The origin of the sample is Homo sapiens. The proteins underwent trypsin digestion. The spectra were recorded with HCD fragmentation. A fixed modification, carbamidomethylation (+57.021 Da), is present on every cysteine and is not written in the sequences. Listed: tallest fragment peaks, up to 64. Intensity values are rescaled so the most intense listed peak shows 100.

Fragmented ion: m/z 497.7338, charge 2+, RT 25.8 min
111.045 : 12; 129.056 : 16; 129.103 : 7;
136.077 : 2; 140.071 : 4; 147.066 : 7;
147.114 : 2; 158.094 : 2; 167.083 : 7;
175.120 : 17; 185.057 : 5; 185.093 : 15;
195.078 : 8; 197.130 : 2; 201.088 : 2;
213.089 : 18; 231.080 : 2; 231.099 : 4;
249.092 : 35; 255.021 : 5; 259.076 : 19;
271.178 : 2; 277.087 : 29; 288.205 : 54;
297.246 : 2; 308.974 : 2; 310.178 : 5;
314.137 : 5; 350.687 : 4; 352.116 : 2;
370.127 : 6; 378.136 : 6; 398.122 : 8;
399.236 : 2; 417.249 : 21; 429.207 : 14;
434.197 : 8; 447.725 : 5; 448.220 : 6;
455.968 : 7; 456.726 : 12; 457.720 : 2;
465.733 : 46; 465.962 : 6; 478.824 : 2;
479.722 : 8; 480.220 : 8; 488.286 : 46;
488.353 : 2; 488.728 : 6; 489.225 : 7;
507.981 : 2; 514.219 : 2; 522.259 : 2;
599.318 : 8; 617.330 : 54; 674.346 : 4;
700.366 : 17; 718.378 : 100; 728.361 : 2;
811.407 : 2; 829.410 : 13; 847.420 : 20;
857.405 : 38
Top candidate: M(+15.99)ETEAELR (confidence 99%)
PTMs: oxidation on M1
Calculated monoisotopic mass: 993.4437 Da
Error: +9.4 ppm
Bonds covered: 7 of 7
Species: Homo sapiens
Observed mass: 993.453 Da
Explained peaks:
  158.094 y1-NH3
  175.120 y1
  201.088 EA internal
  213.089 b2-CH4SO
  231.099 ET internal
  249.092 a2
  259.076 b2-H2O
  271.178 y2-NH3
  277.087 b2
  288.205 y2
  314.137 b3-CH4SO
  350.687 y6-H2O^2
  378.136 b3
  399.236 y3-H2O
  417.249 y3
  465.733 parent-CH4SO^2
  488.286 y4
  488.728 parent-H2O^2
  489.225 parent-H2O^2 13C
  514.219 b5-CH4SO
  599.318 y5-H2O
  617.330 y5
  700.366 y6-H2O
  718.378 y6
  829.410 y7-H2O
  847.420 y7